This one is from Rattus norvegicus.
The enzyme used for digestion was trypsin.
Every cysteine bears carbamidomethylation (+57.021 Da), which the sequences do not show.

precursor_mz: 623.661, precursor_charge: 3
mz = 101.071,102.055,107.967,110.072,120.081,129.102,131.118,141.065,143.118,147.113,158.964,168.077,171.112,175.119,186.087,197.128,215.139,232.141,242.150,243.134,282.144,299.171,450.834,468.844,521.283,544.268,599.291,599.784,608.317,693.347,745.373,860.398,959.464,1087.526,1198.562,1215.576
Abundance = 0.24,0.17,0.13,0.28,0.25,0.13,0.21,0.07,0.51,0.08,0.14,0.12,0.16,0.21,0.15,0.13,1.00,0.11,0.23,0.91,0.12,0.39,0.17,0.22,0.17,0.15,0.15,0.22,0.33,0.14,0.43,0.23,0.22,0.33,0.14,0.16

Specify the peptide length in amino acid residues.
Residues: 18.

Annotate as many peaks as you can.
175.12 = y1, 232.14 = y2, 521.28 = y5, 608.32 = y6, 745.37 = y7, 860.40 = y8, 959.46 = y9, 1087.53 = y11, 544.27 = y11 2+, 1215.58 = y12, 693.35 = y14 2+, 243.13 = b2, 1198.56 = y12-NH3, 599.29 = y12-H2O 2+, 599.78 = y12-NH3 2+, 215.14 = a2, 143.12 = int GI-CO, 171.11 = int GI, 186.09 = int QG, 242.15 = int LQ, 299.17 = int LQG, 101.07 = immonium Q, 102.06 = immonium E, 110.07 = immonium H, 120.08 = immonium F

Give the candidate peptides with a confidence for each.
LELQGIQGAVDHSAAFGR (prob. 99%)

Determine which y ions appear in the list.
y1, y2, y5, y6, y7, y8, y9, y11, y12 and y14.